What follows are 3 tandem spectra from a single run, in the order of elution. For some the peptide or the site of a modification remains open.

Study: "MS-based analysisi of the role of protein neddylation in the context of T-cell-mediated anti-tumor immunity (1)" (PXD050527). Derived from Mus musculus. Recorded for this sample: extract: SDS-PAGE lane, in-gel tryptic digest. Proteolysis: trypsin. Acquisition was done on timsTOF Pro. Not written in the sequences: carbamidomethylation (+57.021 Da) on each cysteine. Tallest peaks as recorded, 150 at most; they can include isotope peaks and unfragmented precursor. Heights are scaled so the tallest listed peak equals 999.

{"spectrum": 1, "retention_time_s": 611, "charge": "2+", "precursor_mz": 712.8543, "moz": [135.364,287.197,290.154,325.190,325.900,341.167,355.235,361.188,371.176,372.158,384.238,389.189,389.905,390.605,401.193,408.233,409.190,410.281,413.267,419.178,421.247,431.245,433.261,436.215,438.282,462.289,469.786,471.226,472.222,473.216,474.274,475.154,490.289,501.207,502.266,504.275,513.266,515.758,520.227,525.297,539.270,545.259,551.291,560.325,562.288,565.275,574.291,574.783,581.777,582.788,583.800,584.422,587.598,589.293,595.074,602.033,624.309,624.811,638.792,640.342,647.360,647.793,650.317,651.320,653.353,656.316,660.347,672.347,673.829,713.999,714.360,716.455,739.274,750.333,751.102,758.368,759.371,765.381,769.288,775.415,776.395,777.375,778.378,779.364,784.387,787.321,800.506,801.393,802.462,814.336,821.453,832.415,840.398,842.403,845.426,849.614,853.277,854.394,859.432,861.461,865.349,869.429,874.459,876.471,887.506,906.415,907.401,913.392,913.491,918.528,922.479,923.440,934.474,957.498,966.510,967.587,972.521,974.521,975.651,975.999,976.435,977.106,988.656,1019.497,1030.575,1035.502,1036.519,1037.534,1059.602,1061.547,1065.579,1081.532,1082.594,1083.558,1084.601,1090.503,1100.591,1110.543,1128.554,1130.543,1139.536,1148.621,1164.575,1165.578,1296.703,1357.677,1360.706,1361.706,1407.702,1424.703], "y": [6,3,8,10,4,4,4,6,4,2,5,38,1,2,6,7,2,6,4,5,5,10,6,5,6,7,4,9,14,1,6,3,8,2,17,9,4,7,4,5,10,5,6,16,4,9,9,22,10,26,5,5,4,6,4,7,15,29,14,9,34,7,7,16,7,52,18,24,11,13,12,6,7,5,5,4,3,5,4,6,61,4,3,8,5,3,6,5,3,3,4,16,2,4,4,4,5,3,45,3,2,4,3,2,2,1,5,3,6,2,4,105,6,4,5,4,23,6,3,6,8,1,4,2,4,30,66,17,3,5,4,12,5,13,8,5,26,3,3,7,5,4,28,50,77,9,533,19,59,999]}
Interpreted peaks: 1424.703 [p], 923.440 [y7], 1036.519 [y8], 776.395 [y6], 656.316 [y10++], 859.432 [y7-CH4SO], 389.189 [b3], 647.360 [y5], 1164.575 [y9], 582.788 [y9++], 972.521 [y8-CH4SO], 502.266 [b4], 560.325 [y4], 624.309 [y10-CH4SO++], 714.360 [b6-CH4SO], 325.190 [b3-CH4SO], 574.291 [y9-NH3++], 976.435 [b8-H2O], 647.793 [y10-NH3++], 361.188 [a3], 801.393 [b7-CH4SO], 371.176 [b3-H2O], 413.267 [y3-H2O], 372.158 [b3-NH3], 1019.497 [y8-NH3], 906.415 [y7-NH3]
Sequence: LM(ox)QLM(ox)ESEQKR (confidence 99%)
Modifications: oxidation on M2 and oxidation on M5 | Elemental formula: C57H101N17O21S2 | Calculated monoisotopic mass: 1423.6799 Da | Order taken from the database: E8-R11

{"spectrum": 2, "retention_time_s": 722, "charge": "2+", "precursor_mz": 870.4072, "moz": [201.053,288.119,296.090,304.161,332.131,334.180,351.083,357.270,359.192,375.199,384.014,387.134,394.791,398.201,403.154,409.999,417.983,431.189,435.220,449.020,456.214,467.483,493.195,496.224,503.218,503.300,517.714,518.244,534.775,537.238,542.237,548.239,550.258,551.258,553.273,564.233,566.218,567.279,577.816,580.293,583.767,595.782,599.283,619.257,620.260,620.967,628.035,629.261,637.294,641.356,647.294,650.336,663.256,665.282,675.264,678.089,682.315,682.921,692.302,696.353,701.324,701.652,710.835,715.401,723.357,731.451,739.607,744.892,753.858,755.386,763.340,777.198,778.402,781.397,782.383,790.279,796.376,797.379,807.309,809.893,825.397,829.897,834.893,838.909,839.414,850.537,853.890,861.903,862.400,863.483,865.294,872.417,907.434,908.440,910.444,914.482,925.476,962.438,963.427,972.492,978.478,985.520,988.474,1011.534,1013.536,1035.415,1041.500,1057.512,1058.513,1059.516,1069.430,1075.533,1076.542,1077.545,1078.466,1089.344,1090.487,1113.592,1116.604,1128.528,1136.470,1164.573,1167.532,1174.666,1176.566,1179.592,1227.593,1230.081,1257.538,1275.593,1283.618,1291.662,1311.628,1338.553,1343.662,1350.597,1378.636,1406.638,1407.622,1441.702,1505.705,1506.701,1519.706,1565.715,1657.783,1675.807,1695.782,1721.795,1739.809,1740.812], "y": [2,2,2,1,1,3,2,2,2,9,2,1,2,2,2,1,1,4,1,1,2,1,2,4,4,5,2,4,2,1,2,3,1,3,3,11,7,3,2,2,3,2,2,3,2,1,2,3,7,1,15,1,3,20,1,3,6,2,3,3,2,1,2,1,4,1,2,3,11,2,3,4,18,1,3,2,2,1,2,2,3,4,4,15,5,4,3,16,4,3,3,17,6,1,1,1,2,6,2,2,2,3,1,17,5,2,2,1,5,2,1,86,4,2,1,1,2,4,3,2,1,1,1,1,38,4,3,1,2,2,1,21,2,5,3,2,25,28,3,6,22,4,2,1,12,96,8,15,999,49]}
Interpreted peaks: 1739.809 [p], 1075.533 [y9], 1740.812 [p iso1], 1176.566 [y10], 1406.638 [y12], 1505.705 [y13], 665.282 [b6], 778.402 [y6], 1011.534 [y9-CH4SO], 861.903 [p-NH3++], 564.233 [b5], 375.199 [y3], 637.294 [y11-H2O++], 907.434 [y7], 962.438 [b9], 1441.702 [y13-CH4SO], 1058.513 [y9-NH3], 503.300 [y4], 431.189 [b4-H2O], 1506.701 [y13 iso1], 834.893 [y14++], 1076.542 [y9 iso1], 862.400 [p-NH3++ iso1], 334.180 [b3], 1077.545 [y9 iso2], 978.478 [y8], 1059.516 [y9-NH3 iso1], 1090.487 [b10], 914.482 [y8-CH4SO], 908.440 [y7 iso1], 304.161 [y2], 650.336 [y5], 1057.512 [y9-H2O], 1565.715 [b14]
Sequence: AYVDDTPAEQM(ox)KAER (confidence 90%)
Modifications: oxidation on M11 | Elemental formula: C72H114N20O28S | Calculated monoisotopic mass: 1738.7832 Da | Order taken from the database: none

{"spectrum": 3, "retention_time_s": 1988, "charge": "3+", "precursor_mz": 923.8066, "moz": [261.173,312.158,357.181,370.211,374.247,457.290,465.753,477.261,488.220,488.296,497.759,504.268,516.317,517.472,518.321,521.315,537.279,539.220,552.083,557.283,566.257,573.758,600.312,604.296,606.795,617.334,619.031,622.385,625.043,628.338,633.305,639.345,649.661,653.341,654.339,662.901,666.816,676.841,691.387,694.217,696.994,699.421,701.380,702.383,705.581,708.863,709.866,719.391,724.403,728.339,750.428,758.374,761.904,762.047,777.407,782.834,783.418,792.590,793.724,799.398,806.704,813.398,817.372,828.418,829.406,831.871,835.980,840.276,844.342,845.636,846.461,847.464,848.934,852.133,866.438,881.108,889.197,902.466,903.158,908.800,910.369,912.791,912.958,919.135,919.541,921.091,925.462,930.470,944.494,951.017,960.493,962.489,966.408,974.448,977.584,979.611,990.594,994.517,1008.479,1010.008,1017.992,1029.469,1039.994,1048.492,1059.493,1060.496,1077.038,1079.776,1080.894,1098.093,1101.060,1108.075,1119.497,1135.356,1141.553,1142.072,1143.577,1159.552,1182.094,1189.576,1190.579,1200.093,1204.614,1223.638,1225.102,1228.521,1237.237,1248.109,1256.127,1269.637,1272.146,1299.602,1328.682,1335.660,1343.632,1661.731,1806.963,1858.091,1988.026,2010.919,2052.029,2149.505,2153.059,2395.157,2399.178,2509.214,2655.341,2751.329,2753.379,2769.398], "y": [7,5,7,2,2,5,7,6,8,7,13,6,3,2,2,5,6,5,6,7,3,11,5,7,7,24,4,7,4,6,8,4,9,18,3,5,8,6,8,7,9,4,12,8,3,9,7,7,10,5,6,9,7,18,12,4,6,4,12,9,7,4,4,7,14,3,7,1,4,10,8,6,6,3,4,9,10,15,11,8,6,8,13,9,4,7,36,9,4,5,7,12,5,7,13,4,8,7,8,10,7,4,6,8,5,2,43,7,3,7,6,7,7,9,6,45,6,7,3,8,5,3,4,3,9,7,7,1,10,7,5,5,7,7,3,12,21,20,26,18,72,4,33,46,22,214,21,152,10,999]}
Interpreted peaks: 2769.398 [p], 2509.214 [y21], 2052.029 [y17], 1077.038 [y18++], 2153.059 [y18], 1988.026 [y17-CH4SO], 617.334 [b5], 902.466 [p-CH4SO+++], 829.406 [b7-NH3], 497.759 [y8++], 962.489 [y16++], 930.470 [b8-NH3], 1189.576 [y20-H2O++], 828.418 [b7-H2O], 357.181 [LNE internal], 994.517 [y8], 488.296 [b4], 1017.992 [y17-NH3++], 750.428 [y6], 783.418 [y13++], 1141.553 [y19++], 600.312 [b5-NH3], 1204.614 [b10], 374.247 [b3]
Sequence: LFLNETQTQEITEDIPM(ox)KTLNM(ox)K (confidence 60%); or another sequence or form (confidence 40%)